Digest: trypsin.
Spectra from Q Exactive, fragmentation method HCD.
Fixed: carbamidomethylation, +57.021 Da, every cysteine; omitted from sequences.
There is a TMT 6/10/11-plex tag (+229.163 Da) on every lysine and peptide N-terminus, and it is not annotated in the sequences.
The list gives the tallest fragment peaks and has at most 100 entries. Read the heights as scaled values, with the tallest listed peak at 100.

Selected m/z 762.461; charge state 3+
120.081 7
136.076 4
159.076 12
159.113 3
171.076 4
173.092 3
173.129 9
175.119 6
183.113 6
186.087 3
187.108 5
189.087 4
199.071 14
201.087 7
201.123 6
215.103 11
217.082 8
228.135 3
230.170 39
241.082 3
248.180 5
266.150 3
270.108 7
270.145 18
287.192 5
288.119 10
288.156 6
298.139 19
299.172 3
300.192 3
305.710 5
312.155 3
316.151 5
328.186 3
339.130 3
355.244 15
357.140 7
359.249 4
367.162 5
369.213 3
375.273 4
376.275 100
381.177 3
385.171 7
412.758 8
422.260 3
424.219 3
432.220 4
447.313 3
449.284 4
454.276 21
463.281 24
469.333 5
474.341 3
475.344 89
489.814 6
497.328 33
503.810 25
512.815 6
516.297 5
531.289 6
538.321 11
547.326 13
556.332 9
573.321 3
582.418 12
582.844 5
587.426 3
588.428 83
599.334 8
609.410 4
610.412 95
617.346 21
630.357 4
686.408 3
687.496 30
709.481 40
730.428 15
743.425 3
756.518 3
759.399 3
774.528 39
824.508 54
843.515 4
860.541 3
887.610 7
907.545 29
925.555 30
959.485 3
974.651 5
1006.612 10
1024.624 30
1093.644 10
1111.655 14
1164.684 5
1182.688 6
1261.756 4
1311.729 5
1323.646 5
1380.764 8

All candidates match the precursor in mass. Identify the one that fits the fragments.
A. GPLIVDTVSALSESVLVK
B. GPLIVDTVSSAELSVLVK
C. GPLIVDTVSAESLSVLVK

Answer: C

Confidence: confident, 99%
Annotation: 376.275 [y1 +K], 475.344 [y2 +V], 588.428 [y3 +L], 687.496 [y4 +V], 774.528 [y5 +S], 887.610 [y6 +L], 974.651 [y7 +S], 1261.756 [y10 +SAE], 287.192 [b1 +G], 497.328 [b3 +PL], 610.412 [b4 +I], 709.481 [b5 +V], 824.508 [b6 +D], 925.555 [b7 +T], 1024.624 [b8 +V], 1111.655 [b9 +S], 1182.688 [b10 +A], 1311.729 [b11 +E], 359.249 [y1-NH3], 756.518 [y5-H2O], 907.545 [b7-H2O], 1006.612 [b8-H2O], 1093.644 [b9-H2O], 1164.684 [b10-H2O], 1380.764 [b12-H2O], 469.333 [a3], 582.418 [a4], 159.076 [int SA], 159.113 [int VS-CO], 173.092 [int AE-CO], 173.129 [int TV-CO], 183.113 [int TV-H2O], 187.108 [int VS], 189.087 [int DT-CO], 199.071 [int DT-H2O], 201.087 [int AE], 201.123 [int TV], 215.103 [int VD], 217.082 [int DT], 270.108 [int SAE-H2O], 270.145 [int TVS-H2O], 288.119 [int SAE], 288.156 [int TVS], 298.139 [int VDT-H2O], 300.192 [int LSV], 316.151 [int VDT], 328.186 [int IVD], 538.321 [int PLIVD], 230.170 [cleaved tag]